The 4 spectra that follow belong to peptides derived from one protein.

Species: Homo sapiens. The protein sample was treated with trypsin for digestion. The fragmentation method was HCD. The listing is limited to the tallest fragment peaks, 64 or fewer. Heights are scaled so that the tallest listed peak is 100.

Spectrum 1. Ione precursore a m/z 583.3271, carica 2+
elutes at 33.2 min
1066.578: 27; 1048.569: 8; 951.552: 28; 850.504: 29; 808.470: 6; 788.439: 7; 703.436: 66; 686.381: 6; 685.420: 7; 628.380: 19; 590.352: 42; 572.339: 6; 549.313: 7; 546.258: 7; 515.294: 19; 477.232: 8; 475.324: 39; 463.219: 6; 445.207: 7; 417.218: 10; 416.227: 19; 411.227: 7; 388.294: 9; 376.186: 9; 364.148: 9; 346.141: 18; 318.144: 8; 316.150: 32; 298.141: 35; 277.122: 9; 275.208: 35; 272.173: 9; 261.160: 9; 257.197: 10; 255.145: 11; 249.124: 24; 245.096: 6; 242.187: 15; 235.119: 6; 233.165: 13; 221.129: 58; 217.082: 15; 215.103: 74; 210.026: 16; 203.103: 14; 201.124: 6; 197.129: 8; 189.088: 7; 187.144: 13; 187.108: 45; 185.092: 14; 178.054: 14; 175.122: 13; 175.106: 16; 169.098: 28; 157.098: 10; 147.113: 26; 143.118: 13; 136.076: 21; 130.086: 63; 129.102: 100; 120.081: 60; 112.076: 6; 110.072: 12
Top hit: VDTFLDSLKK
Match confidence: 0.99
Labelled peaks: Imm-F = 120.081, y1-H2O = 129.102, y1-NH3 = 130.086, y1 = 147.113, a2 = 187.108, internal DT-CO = 189.088, internal SL = 201.124, b2 = 215.103, internal DT = 217.082, internal TF-CO = 221.129, internal FL-CO = 233.165, internal LK = 242.187, internal TF = 249.124, y2-H2O = 257.197, internal FL = 261.160, y2 = 275.208, b3-H2O = 298.141, b3 = 316.150, internal DTF-H2O = 346.141, internal DTF = 364.148, internal FLD = 376.186, y3 = 388.294, b4-H2O = 445.207, b4 = 463.219, y4 = 475.324, internal DTFL = 477.232, y5-H2O = 572.339, y5 = 590.352, y6-H2O = 685.420, y6 = 703.436, y7 = 850.504, y8 = 951.552, y9-H2O = 1048.569, y9 = 1066.578

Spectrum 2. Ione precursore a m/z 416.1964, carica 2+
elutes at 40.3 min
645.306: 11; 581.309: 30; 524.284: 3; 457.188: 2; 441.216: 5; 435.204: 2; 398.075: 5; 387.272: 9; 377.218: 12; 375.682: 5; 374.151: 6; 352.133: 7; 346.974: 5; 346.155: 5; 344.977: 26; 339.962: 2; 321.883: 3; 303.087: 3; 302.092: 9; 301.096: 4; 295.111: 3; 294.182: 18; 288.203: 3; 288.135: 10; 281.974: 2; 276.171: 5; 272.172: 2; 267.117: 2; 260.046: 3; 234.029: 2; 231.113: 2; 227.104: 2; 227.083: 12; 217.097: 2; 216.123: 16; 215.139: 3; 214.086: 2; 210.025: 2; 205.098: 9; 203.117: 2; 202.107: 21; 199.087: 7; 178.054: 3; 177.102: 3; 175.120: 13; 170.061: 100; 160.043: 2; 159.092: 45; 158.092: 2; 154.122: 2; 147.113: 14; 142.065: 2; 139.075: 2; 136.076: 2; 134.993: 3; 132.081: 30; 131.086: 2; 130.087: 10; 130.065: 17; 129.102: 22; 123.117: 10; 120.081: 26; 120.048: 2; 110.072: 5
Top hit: WGFM(+15.99)FK
Match confidence: 0.98
Labelled peaks: Imm-F = 120.081, y1-H2O = 129.102, y1-NH3 = 130.087, y1 = 147.113, Imm-W = 159.092, y2-H2O = 276.171, y2 = 294.182, internal GFM(+15.99) = 352.133, y3-CH4SO = 377.218, y3 = 441.216, y4-CH4SO = 524.284, y5-CH4SO = 581.309, y5 = 645.306

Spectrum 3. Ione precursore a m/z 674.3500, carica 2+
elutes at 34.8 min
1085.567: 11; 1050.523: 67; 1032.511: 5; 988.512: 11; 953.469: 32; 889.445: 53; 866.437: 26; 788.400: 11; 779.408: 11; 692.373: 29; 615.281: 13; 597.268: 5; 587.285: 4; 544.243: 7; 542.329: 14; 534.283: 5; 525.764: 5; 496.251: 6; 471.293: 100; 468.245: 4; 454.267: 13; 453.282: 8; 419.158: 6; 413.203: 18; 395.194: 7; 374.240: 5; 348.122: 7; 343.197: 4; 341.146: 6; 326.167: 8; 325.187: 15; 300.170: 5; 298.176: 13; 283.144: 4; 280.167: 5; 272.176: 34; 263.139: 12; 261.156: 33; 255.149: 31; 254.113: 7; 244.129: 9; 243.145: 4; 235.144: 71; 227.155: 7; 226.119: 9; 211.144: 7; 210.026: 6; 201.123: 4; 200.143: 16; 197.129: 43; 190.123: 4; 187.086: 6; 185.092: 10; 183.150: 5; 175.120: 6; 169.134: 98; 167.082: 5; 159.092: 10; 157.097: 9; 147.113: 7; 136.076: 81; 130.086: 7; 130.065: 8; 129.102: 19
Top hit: YVPVTDMAPLNK
Match confidence: 0.99
Labelled peaks: y1-H2O = 129.102, y1-NH3 = 130.086, Imm-Y = 136.076, y1 = 147.113, a2 = 235.144, y2-H2O = 243.145, y2-NH3 = 244.129, y2 = 261.156, b2 = 263.139, internal PVT-H2O = 280.167, internal PVT = 298.176, internal PLN = 325.187, internal TDM = 348.122, y3 = 374.240, internal PVTD = 413.203, internal TDMA = 419.158, y4-H2O = 453.282, y4-NH3 = 454.267, y4 = 471.293, y10-H2O(2+) = 534.283, y5 = 542.329, internal PVTDM = 544.243, internal PVTDMA = 615.281, y7 = 788.400, y8 = 889.445, y9 = 988.512, y10 = 1085.567

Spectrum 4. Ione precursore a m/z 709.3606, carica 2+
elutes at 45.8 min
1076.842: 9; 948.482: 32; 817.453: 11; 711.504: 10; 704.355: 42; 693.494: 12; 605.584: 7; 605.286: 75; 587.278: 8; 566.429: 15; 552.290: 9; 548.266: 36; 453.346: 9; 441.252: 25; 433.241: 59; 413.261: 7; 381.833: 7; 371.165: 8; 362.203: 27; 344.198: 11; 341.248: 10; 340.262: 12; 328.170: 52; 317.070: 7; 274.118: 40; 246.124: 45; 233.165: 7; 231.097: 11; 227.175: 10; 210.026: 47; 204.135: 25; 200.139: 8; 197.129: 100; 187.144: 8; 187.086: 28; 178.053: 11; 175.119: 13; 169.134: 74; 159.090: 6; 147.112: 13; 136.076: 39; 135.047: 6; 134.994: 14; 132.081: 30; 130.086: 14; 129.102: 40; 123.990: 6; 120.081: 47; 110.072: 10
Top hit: SWPVMLVGN(+0.98)AGTGK
Match confidence: 0.99
Labelled peaks: y1-H2O = 129.102, y1-NH3 = 130.086, y1 = 147.112, Imm-W = 159.090, y2 = 204.135, a2 = 246.124, b2 = 274.118, internal PVM = 328.170, y4-H2O = 344.198, y4 = 362.203, b3 = 371.165, y5 = 433.241, internal PVML = 441.252, y6 = 548.266, y7-H2O = 587.278, y7 = 605.286, y8 = 704.355, y9 = 817.453, y10 = 948.482

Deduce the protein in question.
Dynein axonemal heavy chain 17 (DNAH17, Q9UFH2).